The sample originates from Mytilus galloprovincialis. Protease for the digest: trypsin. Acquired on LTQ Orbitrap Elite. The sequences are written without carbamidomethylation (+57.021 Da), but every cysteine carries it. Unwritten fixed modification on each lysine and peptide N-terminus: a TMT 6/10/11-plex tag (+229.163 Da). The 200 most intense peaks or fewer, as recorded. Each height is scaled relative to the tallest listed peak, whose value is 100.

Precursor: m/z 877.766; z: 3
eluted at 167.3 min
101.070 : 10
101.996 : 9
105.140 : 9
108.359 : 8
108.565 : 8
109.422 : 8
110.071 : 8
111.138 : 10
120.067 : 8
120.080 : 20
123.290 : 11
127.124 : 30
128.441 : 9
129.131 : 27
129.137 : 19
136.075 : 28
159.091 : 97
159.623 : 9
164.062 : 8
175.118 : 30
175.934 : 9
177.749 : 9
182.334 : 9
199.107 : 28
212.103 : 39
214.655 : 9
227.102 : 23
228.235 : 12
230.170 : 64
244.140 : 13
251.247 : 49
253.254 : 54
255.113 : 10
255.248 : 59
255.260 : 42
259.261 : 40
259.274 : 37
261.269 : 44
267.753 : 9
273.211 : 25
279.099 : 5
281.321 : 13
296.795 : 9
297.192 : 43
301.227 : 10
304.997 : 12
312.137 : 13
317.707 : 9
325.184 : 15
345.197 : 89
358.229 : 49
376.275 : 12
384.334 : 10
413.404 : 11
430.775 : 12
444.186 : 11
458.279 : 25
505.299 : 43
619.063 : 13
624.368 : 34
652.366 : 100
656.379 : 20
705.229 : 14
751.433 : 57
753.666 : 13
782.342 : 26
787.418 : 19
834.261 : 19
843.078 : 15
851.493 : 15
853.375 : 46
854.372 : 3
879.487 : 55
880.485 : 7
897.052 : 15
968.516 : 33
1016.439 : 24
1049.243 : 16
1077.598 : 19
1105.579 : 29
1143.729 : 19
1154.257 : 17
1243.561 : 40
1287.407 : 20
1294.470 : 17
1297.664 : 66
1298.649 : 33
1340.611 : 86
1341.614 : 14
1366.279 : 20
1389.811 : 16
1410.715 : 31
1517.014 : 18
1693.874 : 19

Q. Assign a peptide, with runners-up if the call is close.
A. QFFVQPEWPGGIYATSSMGGSR
Estimated confidence: near certain, 99%

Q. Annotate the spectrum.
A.
ion	m/z
b3	652.37
imm W	159.09
y14	1340.61
tag ion	230.17
b4	751.43
b5	879.49
b1	358.23
y9	853.38
b2	505.30
y13	1243.56
internal PGG	212.10
a3	624.37
y1	175.12
tag reporter	127.12
b7	1105.58
imm Y	136.08
tag reporter	129.13
y8	782.34
y10	1016.44
imm F	120.08
tag reporter	129.14
internal VQP	325.18
a5	851.49
y14 isotope	1341.61
y2-H2O	244.14
imm Q	101.07
b5 isotope	880.49
y9 isotope	854.37

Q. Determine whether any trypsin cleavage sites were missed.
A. No site was missed.

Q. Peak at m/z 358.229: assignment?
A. That's b1 at m/z 358.229, in other words the first residue (Q), charge 1+.

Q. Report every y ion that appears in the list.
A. y1, y8, y9, y10, y13 and y14.